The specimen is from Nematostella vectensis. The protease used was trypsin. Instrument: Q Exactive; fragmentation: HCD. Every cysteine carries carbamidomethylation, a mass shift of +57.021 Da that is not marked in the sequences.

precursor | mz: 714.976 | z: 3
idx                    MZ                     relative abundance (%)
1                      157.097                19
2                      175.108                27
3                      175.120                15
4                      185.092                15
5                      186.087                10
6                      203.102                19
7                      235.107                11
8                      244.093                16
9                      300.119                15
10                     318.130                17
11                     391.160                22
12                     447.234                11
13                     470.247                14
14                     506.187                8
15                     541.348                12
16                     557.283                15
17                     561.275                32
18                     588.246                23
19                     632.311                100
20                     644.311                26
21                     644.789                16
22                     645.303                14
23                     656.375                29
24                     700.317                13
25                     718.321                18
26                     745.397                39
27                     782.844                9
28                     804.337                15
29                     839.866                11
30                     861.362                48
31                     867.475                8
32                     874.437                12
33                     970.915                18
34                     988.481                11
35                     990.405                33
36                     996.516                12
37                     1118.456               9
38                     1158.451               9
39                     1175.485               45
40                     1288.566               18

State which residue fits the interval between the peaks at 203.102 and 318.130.
Here the gap is 115.028, a match for aspartate (D) with its residue mass of 115.027.

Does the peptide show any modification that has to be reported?
Nope.

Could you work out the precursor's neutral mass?
The value is 2141.906 Da, the product of (m/z − 1.00728) and 3.

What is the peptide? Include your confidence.
TTDFNEFLGQEGCSSGTHR
Assignment confidence: 99%

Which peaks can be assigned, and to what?
y1 at 175.120, y4 at 470.247, y5 at 557.283, y6 at 644.311, y7 at 804.337, y8 at 861.362, y9 at 990.405, y10 at 1118.456, y11 at 1175.485, y11 2+ at 588.246, y12 at 1288.566, y12 2+ at 644.789, y13 2+ at 718.321, y14 2+ at 782.844, y15 2+ at 839.866, y17 2+ at 970.915, b2 at 203.102, b3 at 318.130, y11-NH3 at 1158.451, b2-H2O at 185.092, b3-H2O at 300.119, a2 at 175.108, int(GQ) at 186.087, int(NE) at 244.093, int(FNE) at 391.160, int(DFNE) at 506.187

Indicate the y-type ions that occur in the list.
y1, y4, y5, y6, y7, y8, y9, y10, y11, y12, y13, y14, y15 and y17.